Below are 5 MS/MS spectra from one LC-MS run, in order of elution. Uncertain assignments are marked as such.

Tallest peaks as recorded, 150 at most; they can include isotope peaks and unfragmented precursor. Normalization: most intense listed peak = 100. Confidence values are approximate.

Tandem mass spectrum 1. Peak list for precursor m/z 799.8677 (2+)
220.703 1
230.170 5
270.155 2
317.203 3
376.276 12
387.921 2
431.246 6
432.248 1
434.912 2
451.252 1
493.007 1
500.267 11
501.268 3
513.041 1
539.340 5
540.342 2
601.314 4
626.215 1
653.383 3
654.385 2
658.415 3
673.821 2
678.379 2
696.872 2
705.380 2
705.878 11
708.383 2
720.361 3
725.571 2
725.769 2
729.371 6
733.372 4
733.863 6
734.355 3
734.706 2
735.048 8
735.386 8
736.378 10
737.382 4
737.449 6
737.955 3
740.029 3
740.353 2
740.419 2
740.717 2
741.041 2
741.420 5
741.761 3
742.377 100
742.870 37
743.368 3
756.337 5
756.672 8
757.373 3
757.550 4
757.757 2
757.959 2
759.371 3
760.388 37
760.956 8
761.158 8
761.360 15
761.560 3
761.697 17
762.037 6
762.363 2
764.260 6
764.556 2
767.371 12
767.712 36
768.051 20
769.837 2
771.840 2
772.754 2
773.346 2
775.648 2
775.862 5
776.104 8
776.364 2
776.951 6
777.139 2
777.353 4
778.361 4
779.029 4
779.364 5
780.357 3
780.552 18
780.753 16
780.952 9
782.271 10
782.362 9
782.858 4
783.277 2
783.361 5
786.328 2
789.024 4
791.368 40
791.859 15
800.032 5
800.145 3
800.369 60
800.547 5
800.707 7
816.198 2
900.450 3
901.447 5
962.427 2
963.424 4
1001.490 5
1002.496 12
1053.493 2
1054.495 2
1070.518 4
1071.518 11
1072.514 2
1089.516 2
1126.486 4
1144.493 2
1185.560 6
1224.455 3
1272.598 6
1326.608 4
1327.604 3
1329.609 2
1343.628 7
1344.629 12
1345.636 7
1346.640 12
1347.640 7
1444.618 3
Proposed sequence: [TMT6plex]-SNS[Phospho]TC[Carbamidomethyl]SNYK[TMT6plex]
Assignment confidence: 95%
Measured neutral mass: 1597.721 Da
Assignments: whole tag at 230.17, b1 at 317.20, y1 at 376.28, b2 at 431.25, b2 isotope at 432.25, b3-H3PO4 at 500.27, b3-H3PO4 isotope at 501.27, y2 at 539.34, y2 isotope at 540.34, b4-H3PO4 at 601.31, y3 at 653.38, y3 isotope at 654.39, y4 at 740.42, y5 at 900.45, b7-H3PO4 at 962.43, y6 at 1001.49, y7-H3PO4 at 1070.52

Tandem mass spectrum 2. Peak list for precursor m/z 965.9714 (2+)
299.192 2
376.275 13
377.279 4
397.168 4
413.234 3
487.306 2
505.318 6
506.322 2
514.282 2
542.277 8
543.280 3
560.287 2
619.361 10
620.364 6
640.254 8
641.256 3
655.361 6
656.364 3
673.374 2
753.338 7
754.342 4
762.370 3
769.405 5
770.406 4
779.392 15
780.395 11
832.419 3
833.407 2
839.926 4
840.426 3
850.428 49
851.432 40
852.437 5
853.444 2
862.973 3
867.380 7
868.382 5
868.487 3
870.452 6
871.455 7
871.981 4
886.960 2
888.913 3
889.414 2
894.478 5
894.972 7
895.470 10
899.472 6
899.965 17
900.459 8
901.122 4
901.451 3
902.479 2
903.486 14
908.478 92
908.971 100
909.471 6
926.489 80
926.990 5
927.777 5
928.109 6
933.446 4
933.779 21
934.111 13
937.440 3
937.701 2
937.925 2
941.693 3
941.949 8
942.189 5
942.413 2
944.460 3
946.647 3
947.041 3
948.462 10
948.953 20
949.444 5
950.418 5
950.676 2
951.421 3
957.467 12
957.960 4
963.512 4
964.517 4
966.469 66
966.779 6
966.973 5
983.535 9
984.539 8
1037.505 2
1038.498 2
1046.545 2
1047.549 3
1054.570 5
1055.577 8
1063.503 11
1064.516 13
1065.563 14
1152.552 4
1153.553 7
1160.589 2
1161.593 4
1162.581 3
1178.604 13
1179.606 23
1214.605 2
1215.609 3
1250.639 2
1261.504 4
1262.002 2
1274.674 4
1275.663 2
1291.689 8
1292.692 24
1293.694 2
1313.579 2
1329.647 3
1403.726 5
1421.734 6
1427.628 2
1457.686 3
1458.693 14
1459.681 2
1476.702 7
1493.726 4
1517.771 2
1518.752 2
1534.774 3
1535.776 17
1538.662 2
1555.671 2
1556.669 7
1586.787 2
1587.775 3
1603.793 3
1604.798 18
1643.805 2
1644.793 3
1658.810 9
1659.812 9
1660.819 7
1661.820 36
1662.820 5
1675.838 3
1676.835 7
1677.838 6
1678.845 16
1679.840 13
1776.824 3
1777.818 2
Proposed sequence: [TMT6plex]-S[Phospho]NELNTIAC[Carbamidomethyl]NEK[TMT6plex]
Assignment confidence: 99%
Measured neutral mass: 1929.928 Da
Assignments: y1 at 376.28, y1 isotope at 377.28, b1 at 397.17, b2-H3PO4 at 413.23, y2-H2O at 487.31, y2 at 505.32, y2 isotope at 506.32, b3-H3PO4 at 542.28, b3-H3PO4 isotope at 543.28, y3 at 619.36, y3 isotope at 620.36, b3 at 640.25, b3 isotope at 641.26, b4-H3PO4 at 655.36, b4-H3PO4 isotope at 656.36, b4 at 753.34, b4 isotope at 754.34, y4-NH3 at 762.37, b5-H3PO4 at 769.41, b5-H3PO4 isotope at 770.41, y4 at 779.39, y4 isotope at 780.40, y5-H2O at 832.42, y5-NH3 at 833.41, y5 at 850.43, y5 isotope at 851.43, y5 2nd isotope at 852.44, y5 3rd isotope at 853.44, b5 at 867.38, b5 isotope at 868.38, b6-H3PO4 at 870.45, b6-H2O at 950.42, b6-H2O isotope at 951.42, y6 at 963.51, y6 isotope at 964.52, b7-H3PO4 at 983.54, b7-H3PO4 isotope at 984.54, y7-H2O at 1046.55, b8-H3PO4 at 1054.57, b7-H2O at 1063.50, b7-H2O isotope at 1064.52, b8 at 1152.55, y8-H2O at 1160.59, y8 at 1178.60, b9-H3PO4 at 1214.61, b9-H3PO4 isotope at 1215.61, y9 at 1291.69, b11-H3PO4 at 1457.69, y11 at 1534.77, b11 at 1555.67

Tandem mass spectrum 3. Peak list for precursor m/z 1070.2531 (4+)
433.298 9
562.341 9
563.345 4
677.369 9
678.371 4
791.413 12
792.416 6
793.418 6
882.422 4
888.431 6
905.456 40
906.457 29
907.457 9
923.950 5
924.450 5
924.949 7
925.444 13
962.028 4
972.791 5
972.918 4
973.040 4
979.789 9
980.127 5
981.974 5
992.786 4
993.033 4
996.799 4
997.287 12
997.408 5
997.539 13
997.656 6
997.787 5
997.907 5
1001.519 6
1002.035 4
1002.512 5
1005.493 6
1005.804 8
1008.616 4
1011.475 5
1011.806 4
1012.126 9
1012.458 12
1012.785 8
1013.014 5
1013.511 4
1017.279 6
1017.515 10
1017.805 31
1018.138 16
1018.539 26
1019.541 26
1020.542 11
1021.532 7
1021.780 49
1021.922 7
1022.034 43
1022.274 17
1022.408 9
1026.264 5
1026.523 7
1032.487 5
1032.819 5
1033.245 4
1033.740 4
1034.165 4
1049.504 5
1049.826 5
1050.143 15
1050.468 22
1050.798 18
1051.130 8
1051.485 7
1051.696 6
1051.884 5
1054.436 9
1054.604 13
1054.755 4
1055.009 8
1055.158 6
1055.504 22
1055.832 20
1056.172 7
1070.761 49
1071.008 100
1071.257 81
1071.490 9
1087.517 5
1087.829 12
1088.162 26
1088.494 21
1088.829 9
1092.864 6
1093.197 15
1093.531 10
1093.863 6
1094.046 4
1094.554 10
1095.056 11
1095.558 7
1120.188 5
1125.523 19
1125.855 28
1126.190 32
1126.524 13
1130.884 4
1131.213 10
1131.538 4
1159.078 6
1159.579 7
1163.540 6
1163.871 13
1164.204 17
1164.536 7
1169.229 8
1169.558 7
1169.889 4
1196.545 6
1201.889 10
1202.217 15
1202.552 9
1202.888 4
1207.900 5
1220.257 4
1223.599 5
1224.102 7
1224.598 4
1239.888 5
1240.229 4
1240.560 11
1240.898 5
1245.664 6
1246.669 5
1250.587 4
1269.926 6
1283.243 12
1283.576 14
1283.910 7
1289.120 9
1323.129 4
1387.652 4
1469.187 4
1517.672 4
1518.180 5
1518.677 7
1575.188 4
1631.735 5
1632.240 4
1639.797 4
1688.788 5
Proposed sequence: [TMT6plex]-C[Carbamidomethyl]THLENK[TMT6plex]NEM[Oxidation]DNIIEEES[Phospho]EYNIINNDEGK[TMT6plex]
Assignment confidence: 80%
Runners-up: another sequence or form [20%]
Measured neutral mass: 4276.983 Da
Assignments: y2 at 433.30, y3 at 562.34, y3 isotope at 563.35, y4 at 677.37, y4 isotope at 678.37, y5 at 791.41, y5 isotope at 792.42, y5 2nd isotope at 793.42, y6-NH3 at 888.43, y6 at 905.46, y6 isotope at 906.46, y6 2nd isotope at 907.46, b11^2 at 923.95, b11^2 isotope at 924.45, b11^2 2nd isotope at 924.95, b11^2 3rd isotope at 925.44, y7-NH3 at 1001.52, y7 at 1018.54, y7 isotope at 1019.54, y7 2nd isotope at 1020.54, b14^2 at 1094.05, b14^2 isotope at 1094.55, b14^2 2nd isotope at 1095.06, b14^2 3rd isotope at 1095.56, y9 at 1245.66, y9 isotope at 1246.67

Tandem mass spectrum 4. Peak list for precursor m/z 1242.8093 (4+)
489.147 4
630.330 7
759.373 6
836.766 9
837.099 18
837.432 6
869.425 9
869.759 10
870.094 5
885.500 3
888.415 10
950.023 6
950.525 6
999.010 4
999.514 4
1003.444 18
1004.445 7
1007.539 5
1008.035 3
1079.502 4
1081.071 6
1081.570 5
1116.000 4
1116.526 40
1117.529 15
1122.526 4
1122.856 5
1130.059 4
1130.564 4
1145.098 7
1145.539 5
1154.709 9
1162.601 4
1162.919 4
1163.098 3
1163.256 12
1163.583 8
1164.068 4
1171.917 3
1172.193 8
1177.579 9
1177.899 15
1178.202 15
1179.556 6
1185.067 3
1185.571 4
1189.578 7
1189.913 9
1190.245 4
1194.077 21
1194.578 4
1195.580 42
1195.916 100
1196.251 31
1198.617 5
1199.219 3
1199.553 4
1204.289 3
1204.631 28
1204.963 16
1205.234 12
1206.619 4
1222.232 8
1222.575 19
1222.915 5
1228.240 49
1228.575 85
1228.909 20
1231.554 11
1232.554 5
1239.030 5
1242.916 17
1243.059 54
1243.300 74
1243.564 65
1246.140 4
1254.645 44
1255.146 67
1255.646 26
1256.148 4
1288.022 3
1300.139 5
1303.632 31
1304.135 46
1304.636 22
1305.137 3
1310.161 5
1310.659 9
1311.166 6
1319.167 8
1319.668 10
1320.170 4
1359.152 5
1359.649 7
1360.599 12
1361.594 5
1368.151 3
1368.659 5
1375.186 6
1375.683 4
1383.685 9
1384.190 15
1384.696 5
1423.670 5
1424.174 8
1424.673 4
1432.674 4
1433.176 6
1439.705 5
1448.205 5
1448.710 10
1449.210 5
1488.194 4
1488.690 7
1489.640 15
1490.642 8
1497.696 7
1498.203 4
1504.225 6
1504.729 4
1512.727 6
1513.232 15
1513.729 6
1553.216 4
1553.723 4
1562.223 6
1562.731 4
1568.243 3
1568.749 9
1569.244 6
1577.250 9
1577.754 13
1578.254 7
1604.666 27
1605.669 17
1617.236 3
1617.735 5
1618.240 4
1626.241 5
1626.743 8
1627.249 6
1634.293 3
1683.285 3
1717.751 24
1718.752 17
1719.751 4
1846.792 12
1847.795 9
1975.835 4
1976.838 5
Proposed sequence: [TMT6plex]-DGIDEEDIDEEDIEEEEEPSYFDEYNLS[Phospho]YEERK[TMT6plex]K[TMT6plex]
Assignment confidence: 99%
Measured neutral mass: 4967.208 Da
Assignments: internal DEED at 489.15, b4 at 630.33, b5 at 759.37, y16^3 at 869.43, y16^3 isotope at 869.76, y16^3 2nd isotope at 870.09, y10-H3PO4^2 at 885.50, b6 at 888.42, y11-H3PO4^2 at 950.02, y11-H3PO4^2 isotope at 950.53, y11^2 at 999.01, y11^2 isotope at 999.51, b7 at 1003.44, b7 isotope at 1004.45, y12-H3PO4^2 at 1007.54, y12-H3PO4^2 isotope at 1008.04, y13-H3PO4^2 at 1081.07, y13-H3PO4^2 isotope at 1081.57, b8 at 1116.53, b8 isotope at 1117.53, y13^2 at 1130.06, y13^2 isotope at 1130.56, y14-H3PO4^2 at 1162.60, y14-H3PO4^2 isotope at 1163.10, b9 at 1231.55, b9 isotope at 1232.55, y16-H3PO4^2 at 1254.65, y16-H3PO4^2 isotope at 1255.15, y16-H3PO4^2 2nd isotope at 1255.65, y16-H3PO4^2 3rd isotope at 1256.15, y16^2 at 1303.63, y16^2 isotope at 1304.14, y16^2 2nd isotope at 1304.64, y16^2 3rd isotope at 1305.14, y17-H3PO4^2 at 1319.17, y17-H3PO4^2 isotope at 1319.67, y17-H3PO4^2 2nd isotope at 1320.17, y17-H2O^2 at 1359.15, y17-H2O^2 isotope at 1359.65, b10 at 1360.60, b10 isotope at 1361.59, y17^2 at 1368.15, y17^2 isotope at 1368.66, y18-H3PO4^2 at 1383.69, y18-H3PO4^2 isotope at 1384.19, y18-H3PO4^2 2nd isotope at 1384.70, y18-H2O^2 at 1423.67, y18-H2O^2 isotope at 1424.17, y18-H2O^2 2nd isotope at 1424.67, y18^2 at 1432.67, y18^2 isotope at 1433.18, y19-H3PO4^2 at 1448.21, y19-H3PO4^2 isotope at 1448.71, y19-H3PO4^2 2nd isotope at 1449.21, y19-H2O^2 at 1488.19, y19-H2O^2 isotope at 1488.69, b11 at 1489.64, b11 isotope at 1490.64, y20-H3PO4^2 at 1512.73, y20-H3PO4^2 isotope at 1513.23, y20-H3PO4^2 2nd isotope at 1513.73, y20-NH3^2 at 1553.22, y20-NH3^2 isotope at 1553.72, y21-H3PO4^2 at 1577.25, y21-H3PO4^2 isotope at 1577.75, y21-H3PO4^2 2nd isotope at 1578.25, b12 at 1604.67, b12 isotope at 1605.67, y21-H2O^2 at 1617.24, y21-H2O^2 isotope at 1617.74, y21-H2O^2 2nd isotope at 1618.24, y21^2 at 1626.24, y21^2 isotope at 1626.74, y21^2 2nd isotope at 1627.25, b13 at 1717.75, b13 isotope at 1718.75, b13 2nd isotope at 1719.75, b14 at 1846.79, b14 isotope at 1847.80, b15 at 1975.84, b15 isotope at 1976.84

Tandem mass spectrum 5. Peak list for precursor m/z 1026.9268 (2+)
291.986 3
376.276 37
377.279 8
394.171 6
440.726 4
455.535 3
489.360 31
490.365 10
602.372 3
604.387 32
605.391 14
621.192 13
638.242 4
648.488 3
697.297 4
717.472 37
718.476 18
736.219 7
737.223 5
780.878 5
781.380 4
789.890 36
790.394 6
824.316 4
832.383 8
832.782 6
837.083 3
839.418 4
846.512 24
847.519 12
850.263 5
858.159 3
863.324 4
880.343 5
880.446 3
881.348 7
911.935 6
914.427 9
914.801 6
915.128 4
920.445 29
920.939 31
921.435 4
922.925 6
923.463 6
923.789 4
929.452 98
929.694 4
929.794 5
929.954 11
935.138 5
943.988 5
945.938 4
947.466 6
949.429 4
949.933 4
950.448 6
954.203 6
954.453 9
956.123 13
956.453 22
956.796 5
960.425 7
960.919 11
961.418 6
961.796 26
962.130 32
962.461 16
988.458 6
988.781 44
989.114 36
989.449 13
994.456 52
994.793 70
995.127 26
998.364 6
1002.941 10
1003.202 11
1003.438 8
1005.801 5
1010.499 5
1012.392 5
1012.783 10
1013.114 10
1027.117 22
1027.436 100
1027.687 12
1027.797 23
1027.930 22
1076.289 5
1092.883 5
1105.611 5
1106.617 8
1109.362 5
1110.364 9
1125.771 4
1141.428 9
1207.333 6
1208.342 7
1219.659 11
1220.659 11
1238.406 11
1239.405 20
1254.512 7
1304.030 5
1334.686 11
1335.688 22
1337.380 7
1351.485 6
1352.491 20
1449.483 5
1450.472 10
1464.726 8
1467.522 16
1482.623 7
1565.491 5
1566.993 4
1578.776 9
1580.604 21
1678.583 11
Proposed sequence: [Acetyl]-S[Phospho]S[Phospho]VNEDNQMELDLK[TMT6plex]
Assignment confidence: 99%
Measured neutral mass: 2051.839 Da
Assignments: y1 at 376.28, y1 isotope at 377.28, y2 at 489.36, y2 isotope at 490.37, y3 at 604.39, y3 isotope at 605.39, b5-H3PO4 at 621.19, y4 at 717.47, y4 isotope at 718.48, b6-H3PO4 at 736.22, b6-H3PO4 isotope at 737.22, y11-NH3^2 at 780.88, y11-NH3^2 isotope at 781.38, y5 at 846.51, y5 isotope at 847.52, b7-H3PO4 at 850.26, b8 at 1076.29, y7 at 1105.61, b9-H3PO4 at 1109.36, b9 at 1207.33, b9 isotope at 1208.34, y8 at 1219.66, y8 isotope at 1220.66, b10-H3PO4 at 1238.41, y9 at 1334.69, b11-H3PO4 at 1351.49, b11 at 1449.48

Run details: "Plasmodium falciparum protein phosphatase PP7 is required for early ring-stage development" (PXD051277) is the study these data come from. Source species: Plasmodium falciparum 3D7. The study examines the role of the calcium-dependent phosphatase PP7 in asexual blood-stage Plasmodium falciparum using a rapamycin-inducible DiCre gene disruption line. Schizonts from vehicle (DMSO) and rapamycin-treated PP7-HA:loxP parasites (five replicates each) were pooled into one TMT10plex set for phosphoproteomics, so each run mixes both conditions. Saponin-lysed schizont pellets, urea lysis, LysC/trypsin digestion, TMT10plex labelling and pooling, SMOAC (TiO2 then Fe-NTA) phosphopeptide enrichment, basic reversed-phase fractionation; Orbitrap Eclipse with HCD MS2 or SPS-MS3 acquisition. The sample: strain: 3D7 DiCre PP7-HA:loxP; material: schizonts (saponin-lysed parasite pellet); medium: RPMI 1640 with Albumax II in human erythrocytes; extract: SMOAC phosphopeptide enrichment, basic reversed-phase fractionation; tmt channels: vehicle (DMSO) vs rapamycin-induced PP7 disruption, 5 each; fraction: fraction 4. The proteins underwent trypsin digestion. Instrument: Orbitrap Eclipse; fragmentation: CID.